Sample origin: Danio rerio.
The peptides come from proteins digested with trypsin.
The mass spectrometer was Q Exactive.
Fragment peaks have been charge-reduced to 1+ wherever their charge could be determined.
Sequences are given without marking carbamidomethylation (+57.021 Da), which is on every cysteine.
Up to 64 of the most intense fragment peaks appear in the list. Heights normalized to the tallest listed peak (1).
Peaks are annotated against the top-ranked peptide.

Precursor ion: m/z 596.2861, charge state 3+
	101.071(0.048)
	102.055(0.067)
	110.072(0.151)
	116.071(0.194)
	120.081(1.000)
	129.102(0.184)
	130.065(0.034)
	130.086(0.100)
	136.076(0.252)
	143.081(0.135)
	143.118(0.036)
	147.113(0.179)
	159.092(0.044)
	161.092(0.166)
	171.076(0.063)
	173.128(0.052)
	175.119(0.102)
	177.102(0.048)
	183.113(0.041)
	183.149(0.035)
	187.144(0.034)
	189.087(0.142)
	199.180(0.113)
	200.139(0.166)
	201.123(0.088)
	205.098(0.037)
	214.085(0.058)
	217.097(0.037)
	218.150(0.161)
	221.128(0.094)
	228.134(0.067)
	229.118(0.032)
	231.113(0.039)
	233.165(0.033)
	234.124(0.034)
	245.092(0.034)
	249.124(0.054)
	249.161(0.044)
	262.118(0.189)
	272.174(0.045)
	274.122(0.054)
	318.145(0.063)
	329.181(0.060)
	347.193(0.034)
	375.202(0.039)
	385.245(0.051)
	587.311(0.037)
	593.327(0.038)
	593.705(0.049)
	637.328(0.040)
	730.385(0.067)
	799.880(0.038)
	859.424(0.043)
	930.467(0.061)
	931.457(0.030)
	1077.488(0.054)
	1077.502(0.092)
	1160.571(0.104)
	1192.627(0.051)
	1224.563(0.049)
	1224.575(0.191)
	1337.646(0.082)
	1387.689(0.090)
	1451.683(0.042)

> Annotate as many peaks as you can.
147.113 (y1 +K), 218.150 (y2 +A), 347.193 (y3 +E), 593.327 (y5 +FV), 730.385 (y6 +H), 859.424 (y7 +E), 930.467 (y8 +A), 1077.502 (y9 +M(+15.99)), 1224.575 (y10 +F), 1337.646 (y11 +I), 1451.683 (y12 +N), 799.880 (y13^2 +F), 189.087 (b2 +ST), 129.102 (y1-H2O), 130.086 (y1-NH3), 200.139 (y2-H2O), 201.123 (y2-NH3), 329.181 (y3-H2O), 1160.571 (y10-CH4SO), 1387.689 (y12-CH4SO), 171.076 (b2-H2O), 318.145 (b3-H2O), 161.092 (a2), 221.128 (internal TF-CO), 228.134 (internal NI), 229.118 (internal VE), 231.113 (internal TF-H2O), 234.124 (internal FN-CO), 249.124 (internal TF), 262.118 (internal FN), 375.202 (internal FNI), 102.055 (imm(E)), 110.072 (imm(H)), 120.081 (imm(F))

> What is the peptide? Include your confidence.
STFNIFM(+15.99)AEHFVEAK
Confidence in the match: 99%

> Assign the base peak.
The signal at m/z 120.081 is annotated imm(F): the immonium ion of phenylalanine.

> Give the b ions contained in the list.
b2.